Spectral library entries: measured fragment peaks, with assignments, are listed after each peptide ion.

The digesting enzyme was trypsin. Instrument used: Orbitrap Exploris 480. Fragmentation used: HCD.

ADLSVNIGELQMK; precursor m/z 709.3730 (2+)
129.102	11	y1-H2O
143.118	8	internal-IG-CO
147.113	13	y1
159.076	8	a2
171.113	11	internal-IG
173.129	8	internal-LS-CO
187.071	24	b2
187.105	6	?
201.123	18	internal-LS
228.134	6	internal-NI
242.149	14	internal-LQ
244.092	8	?
259.092	8	?
271.140	7	?
272.123	21	?
278.152	11	y2
298.137	7	?
300.155	28	b3
301.153	10	internal-SVN
315.166	14	?
316.110	9	?
343.161	34	?
355.156	14	?
355.206	8	?
369.175	38	b4-H2O
383.193	10	?
384.217	7	?
387.186	21	b4
388.198	9	y3-H2O
389.184	6	y3-NH3
397.211	9	?
401.203	6	?
406.211	13	y3
414.241	14	?
429.198	8	?
440.251	6	?
442.227	6	?
445.247	7	?
468.245	13	b5-H2O
484.253	6	?
519.296	18	y4
600.301	6	b6
613.295	9	?
648.337	8	y5
705.359	98	y6
713.383	9	b7
726.380	15	?
796.456	10	?
805.409	7	?
818.443	34	y7
889.481	67	?
915.459	10	y8-NH3
919.432	12	?
920.432	23	?
932.486	100	y8
976.472	74	?
988.559	11	?
1031.555	41	y9
1032.545	20	?
1033.519	15	?
1075.541	19	?
1101.550	7	y10-NH3
1104.552	14	?
1118.586	52	y10
ID confidence: 99%

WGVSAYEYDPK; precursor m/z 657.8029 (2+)
102.055	8	immonium E
104.053	14	?
110.071	10	?
120.081	11	?
129.102	47	y1-H2O
130.065	16	?
132.081	8	?
136.076	100	immonium Y
147.113	16	y1
159.091	48	immonium W
159.112	12	?
169.133	9	?
170.060	11	?
175.119	20	?
182.129	10	?
185.164	8	?
187.108	13	?
187.143	9	?
199.180	32	?
210.123	8	?
213.159	9	?
215.139	10	?
217.135	8	?
226.118	14	?
227.080	11	?
227.175	40	?
234.145	11	?
238.118	9	?
244.106	36	b2
244.131	8	?
244.164	69	y2
256.129	10	?
279.097	11	?
388.718	12	?
409.205	8	?
430.266	22	?
510.266	11	?
541.651	8	?
616.348	8	?
623.354	8	?
679.377	10	?
706.408	9	?
706.902	9	?
737.397	9	?
776.431	62	?
799.494	20	?
808.430	11	?
811.476	25	?
814.363	19	y6
817.394	22	?
844.434	26	?
870.539	14	?
874.419	40	?
885.393	18	y7
907.469	10	?
922.471	14	?
969.599	10	?
972.430	40	y8
975.466	46	?
1021.514	16	?
1070.653	14	?
1071.490	8	y9
1088.550	31	?
1128.521	23	y10
ID confidence: 99%

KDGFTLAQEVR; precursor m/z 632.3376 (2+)
101.107	10	a1
102.055	8	immonium E
110.071	36	?
120.081	13	immonium F
129.102	100	?
130.086	12	?
136.075	22	?
143.118	6	?
147.112	23	?
175.119	24	y1
181.097	9	?
199.180	17	?
201.123	11	?
209.092	31	?
226.118	20	b2-H2O
227.175	6	?
228.171	7	?
229.118	10	?
234.123	6	?
240.133	7	?
243.145	6	?
244.128	15	b2
255.109	17	?
258.143	7	?
273.119	7	?
274.187	25	y2
290.161	14	?
308.167	37	?
313.187	8	internal-LAQ
354.177	8	?
489.268	10	?
531.286	8	y4
532.786	6	?
579.831	7	?
582.302	18	?
599.808	13	?
602.326	31	y5
614.334	9	?
615.326	7	?
617.835	6	?
618.339	8	?
622.816	9	?
623.333	31	precursor-H2O++
662.345	7	b6
715.409	22	y6
728.394	24	?
733.373	9	?
763.369	9	?
816.456	38	y7
820.396	19	?
856.457	12	?
880.383	8	?
891.434	30	?
892.502	20	?
927.503	26	?
929.483	7	?
955.506	23	?
963.527	10	y8
990.497	23	b9
1020.556	67	y9
1039.520	8	?
1116.518	7	?
1117.535	8	?
1135.573	62	y10
ID confidence: 99%

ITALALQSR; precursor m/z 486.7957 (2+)
101.071	4	immonium Q
102.055	5	?
110.071	4	?
120.081	26	?
129.102	24	?
130.086	9	?
136.076	46	?
142.123	5	?
147.113	28	?
157.133	9	?
169.134	10	?
171.076	6	?
175.119	10	y1
185.128	8	?
186.123	5	?
187.144	25	a2
189.087	21	?
197.128	16	b2-H2O
215.139	17	b2
217.082	34	?
230.096	4	?
233.165	7	?
237.124	4	?
243.134	5	?
258.090	10	?
260.197	7	?
268.165	12	b3-H2O
286.177	4	b3
288.119	30	?
317.218	10	?
346.183	15	?
357.161	4	?
377.709	15	?
379.698	8	?
381.213	4	?
401.205	8	?
437.228	100	?
459.267	28	?
494.297	4	?
503.288	19	y4
514.286	4	?
557.232	7	?
572.351	34	?
574.329	23	y5
615.345	5	?
616.366	15	?
617.361	4	?
618.325	7	?
657.360	6	?
685.434	18	?
687.415	16	y6
708.389	6	?
731.404	10	?
754.412	7	?
756.472	33	?
757.488	9	?
758.453	36	y7
760.413	4	?
776.397	30	?
809.441	4	?
811.431	10	?
859.494	18	y8
860.483	8	?
873.450	17	?
ID confidence: 99%

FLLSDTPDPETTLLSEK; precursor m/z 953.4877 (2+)
120.080	22	immonium F
129.103	6	y1-H2O
136.627	4	?
147.113	8	y1
175.118	6	?
201.123	10	internal-LS
213.085	5	internal-PD
217.080	4	internal-DT
230.113	8	?
233.164	45	a2
261.159	79	b2
298.138	4	internal-LSD-H2O
304.114	10	internal-SDT
316.150	6	internal-LSD
363.186	16	y3
374.243	14	b3
399.189	4	?
417.197	13	internal-LSDT
457.264	5	?
461.274	6	b4
474.256	8	?
476.273	9	y4
509.273	5	y9++
546.254	7	?
558.286	5	b5-H2O
564.264	8	?
576.300	9	b5
589.350	5	y5
615.318	11	y11++
649.349	4	?
657.340	4	?
659.338	7	b6-H2O
665.839	5	y12++
666.345	6	y12++ M+1
677.351	15	b6
690.397	4	y6
753.337	4	?
754.353	5	?
791.445	4	y7
814.407	5	y15-H2O++
823.407	5	y15++
829.413	4	?
863.973	6	?
864.481	8	?
867.438	5	?
889.445	5	?
935.479	5	?
936.457	10	?
944.481	10	precursor-H2O++
944.968	10	precursor-NH3++
955.508	4	?
999.525	4	y9-H2O
1017.544	54	y9
1132.573	10	y10
1211.611	4	y11-H2O
1229.624	100	y11
1290.630	7	?
1291.665	6	?
1330.669	24	y12
1445.703	17	y13
1514.708	5	y14-H2O
1532.729	33	y14
1645.822	9	y15
1646.823	11	y15 M+1
ID confidence: 99%

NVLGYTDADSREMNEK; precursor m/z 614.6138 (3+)
101.071	11	?
110.071	6	?
120.081	25	?
127.086	7	?
129.102	23	y1-H2O
130.086	6	y1-NH3
136.075	29	immonium Y
141.102	12	?
147.113	15	y1
157.133	5	?
169.097	12	?
175.119	16	?
185.129	5	?
186.123	100	a2
193.097	7	?
207.113	4	?
214.118	38	b2
235.143	4	?
240.134	13	?
251.121	5	?
253.119	4	?
256.165	5	?
327.202	7	b3
351.166	7	?
356.193	5	?
369.177	10	?
374.216	5	?
437.211	4	?
447.211	6	y7++
482.260	6	?
505.255	10	?
540.243	6	y9++
606.290	6	?
606.787	9	?
620.280	19	?
631.387	5	?
648.276	14	y11++
717.446	5	?
725.346	4	?
729.811	12	y12++
736.341	5	?
739.891	4	?
744.473	7	?
748.339	19	?
749.327	8	?
758.322	51	y13++
778.400	7	?
805.852	4	y14-H2O++
806.358	7	y14-NH3++
814.863	64	y14++
847.407	4	?
848.395	6	?
857.555	11	?
861.422	13	?
869.391	6	?
873.407	6	?
893.411	9	y7
947.461	4	?
948.456	5	?
990.463	10	?
1008.440	5	y8
1079.479	6	y9
1194.506	8	y10
1295.551	8	y11
ID confidence: 99%